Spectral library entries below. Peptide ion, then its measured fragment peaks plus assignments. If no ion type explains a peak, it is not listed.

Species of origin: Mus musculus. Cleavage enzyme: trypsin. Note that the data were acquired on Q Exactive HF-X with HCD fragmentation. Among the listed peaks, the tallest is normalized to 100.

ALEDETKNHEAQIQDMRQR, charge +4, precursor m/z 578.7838
> 175.119 / 27 <y1>
> 185.129 / 30 <b2>
> 295.663 / 62 <y4²⁺>
> 573.297 / 49 <y9²⁺>
> 637.819 / 32 <y10²⁺>
> 666.985 / 69 <y16³⁺>
> 706.347 / 38 <y11²⁺>
> 706.853 / 41 <y11²⁺+i>
> 709.999 / 100 <y17³⁺>
> 763.369 / 53 <y12²⁺>
> 827.415 / 27 <y13²⁺>
Assignment confidence: 99%

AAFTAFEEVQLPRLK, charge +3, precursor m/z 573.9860
> 120.081 / 100 <imm. F>
> 129.102 / 22 <y1-H2O>
> 130.086 / 6 <y1-NH3>
> 143.082 / 14 <b2>
> 145.097 / 4 <int. TA-CO>
> 147.113 / 8 <y1>
> 155.082 / 3 <int. TA-H2O>
> 173.092 / 7 <int. TA>
> 191.118 / 15 <int. AF-CO>
> 219.113 / 11 <int. AF>
> 221.129 / 12 <int. FT-CO>
> 231.113 / 11 <int. FT-H2O>
> 249.123 / 14 <int. FT>
> 259.093 / 5 <int. EE>
> 277.118 / 11 <int. FE>
> 290.150 / 4 <b3>
> 302.150 / 11 <int. AFT-H2O>
> 320.159 / 8 <int. AFT>
> 348.154 / 3 <int. AFE>
> 373.187 / 6 <b4-H2O>
> 406.160 / 7 <int. FEE>
> 444.225 / 3 <b5-H2O>
> 449.206 / 4 <int. TAFE>
> 477.199 / 5 <int. AFEE>
> 491.804 / 4 <y8²⁺>
> 496.325 / 3 <y4-NH3>
> 513.351 / 48 <y4>
> 556.329 / 7 <y9²⁺>
> 626.434 / 23 <y5>
> 629.861 / 17 <y10²⁺>
> 665.381 / 17 <y11²⁺>
> 715.904 / 17 <y12²⁺>
> 737.464 / 4 <y6-NH3>
> 754.495 / 34 <y6>
> 789.437 / 10 <y13²⁺>
> 853.564 / 19 <y7>
> 982.607 / 20 <y8>
> 1111.647 / 18 <y9>
> 1258.719 / 9 <y10>
Assignment confidence: 99%

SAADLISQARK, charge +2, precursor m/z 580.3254
> 84.045 / 23 <imm. Q-NH3>
> 84.081 / 51 <imm. K-NH3>
> 86.097 / 39 <imm. L/I>
> 88.040 / 6 <imm. D>
> 101.071 / 8 <imm. Q>
> 129.102 / 100 <y1-H2O>
> 130.087 / 15 <y1-NH3>
> 131.081 / 7 <a2>
> 147.113 / 18 <y1>
> 159.076 / 12 <b2>
> 345.139 / 7 <b4>
> 458.221 / 5 <b5>
> 501.293 / 5 <y9²⁺>
> 589.342 / 16 <y5>
> 702.427 / 11 <y6>
> 815.511 / 4 <y7>
> 930.531 / 4 <y8>
Assignment confidence: 95%